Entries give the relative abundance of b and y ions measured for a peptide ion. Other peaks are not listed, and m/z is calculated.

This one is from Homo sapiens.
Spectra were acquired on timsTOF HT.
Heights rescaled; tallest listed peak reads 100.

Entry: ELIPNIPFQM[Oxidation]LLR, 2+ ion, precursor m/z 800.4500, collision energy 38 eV
    243.134/52 b(2)
    356.218/51 b(3)
    548.323/45 y(4)
    680.398/48 b(6)
    823.449/37 y(6)
    920.502/100 y(7)
    924.519/48 b(8)
    1033.586/54 y(8)
    1147.629/24 y(9)
    1244.682/40 y(10)

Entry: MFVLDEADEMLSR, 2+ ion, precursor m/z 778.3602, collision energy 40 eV
    262.151/48 y(2)
    279.116/100 b(2)
    378.185/31 b(3)
    491.269/48 b(4)
    506.276/46 y(4)
    606.296/41 b(5)
    635.318/82 y(5)
    750.345/30 y(6)
    806.375/29 b(7)
    821.382/95 y(7)
    950.425/93 y(8)
    1050.445/23 b(9)
    1065.452/35 y(9)
    1178.536/17 y(10)
    1277.604/23 y(11)
    1381.601/30 b(12)

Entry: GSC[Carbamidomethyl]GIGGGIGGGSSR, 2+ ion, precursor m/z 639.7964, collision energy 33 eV
    305.091/70 b(3)
    362.113/72 b(4)
    463.226/31 y(5)
    475.197/45 b(5)
    520.247/98 y(6)
    532.218/27 b(6)
    589.240/25 b(7)
    633.331/38 y(7)
    646.261/21 b(8)
    690.353/41 y(8)
    747.374/100 y(9)
    759.345/38 b(9)
    804.396/45 y(10)
    816.367/29 b(10)
    917.480/41 y(11)
    930.410/19 b(12)
    974.501/27 y(12)

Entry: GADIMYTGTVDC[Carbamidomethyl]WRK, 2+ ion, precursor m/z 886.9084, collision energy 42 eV
    357.177/62 b(4)
    488.217/31 b(5)
    649.324/54 y(4)
    752.328/24 b(7)
    764.351/21 y(5)
    910.398/45 b(9)
    964.467/100 y(7)
    1122.536/59 y(9)
    1285.599/53 y(10)
    1416.640/26 y(11)
    1644.751/41 y(13)

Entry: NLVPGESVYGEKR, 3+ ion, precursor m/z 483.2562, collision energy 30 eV
    303.214/35 y(2)
    489.278/70 y(4)
    512.757/36 y(9)++
    561.283/74 y(10)++
    652.341/50 y(5)
    667.359/100 y(12)++
    751.410/39 y(6)
    838.442/42 y(7)
    1024.506/87 y(9)

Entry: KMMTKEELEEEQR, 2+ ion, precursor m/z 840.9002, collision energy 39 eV
    620.326/49 b(5)
    803.389/41 y(6)
    878.411/38 b(7)
    932.432/65 y(7)
    1189.570/100 y(9)
    1290.617/60 y(10)